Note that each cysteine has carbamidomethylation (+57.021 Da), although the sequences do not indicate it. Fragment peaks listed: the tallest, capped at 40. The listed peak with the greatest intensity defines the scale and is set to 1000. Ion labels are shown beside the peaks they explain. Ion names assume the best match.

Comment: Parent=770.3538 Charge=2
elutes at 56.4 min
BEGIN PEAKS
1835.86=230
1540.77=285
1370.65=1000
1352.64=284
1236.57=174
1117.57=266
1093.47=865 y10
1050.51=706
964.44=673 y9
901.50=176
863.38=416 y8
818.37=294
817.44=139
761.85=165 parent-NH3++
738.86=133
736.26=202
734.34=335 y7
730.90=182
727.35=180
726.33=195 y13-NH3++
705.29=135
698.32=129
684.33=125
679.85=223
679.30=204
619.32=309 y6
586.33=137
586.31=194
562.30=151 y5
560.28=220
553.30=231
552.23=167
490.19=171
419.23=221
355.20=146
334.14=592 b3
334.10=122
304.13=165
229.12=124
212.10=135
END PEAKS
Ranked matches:
1) AFDIETEDGSVNSR (99%)
Mods: none
Elemental formula: C63H98N18O27
Precursor error: +5.3 ppm
Matched intensity: 34%
Backbone bonds with an ion: 7 of 13
Protein match: Meiotically up-regulated gene 87 protein (mug87, O94418)
Residues whose order the peaks leave open: A1-D3, S10-R14

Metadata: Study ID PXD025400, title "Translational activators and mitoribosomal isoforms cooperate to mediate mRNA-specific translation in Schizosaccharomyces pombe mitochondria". The specimen is from Schizosaccharomyces pombe 927. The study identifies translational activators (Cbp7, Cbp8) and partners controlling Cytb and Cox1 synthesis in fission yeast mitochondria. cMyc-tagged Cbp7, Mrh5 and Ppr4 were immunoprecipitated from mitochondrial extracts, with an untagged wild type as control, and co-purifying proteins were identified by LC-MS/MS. The sample: material: mitochondria; extract: anti-cMyc immunoprecipitate. The digest was prepared with trypsin. Instrument = timsTOF Pro.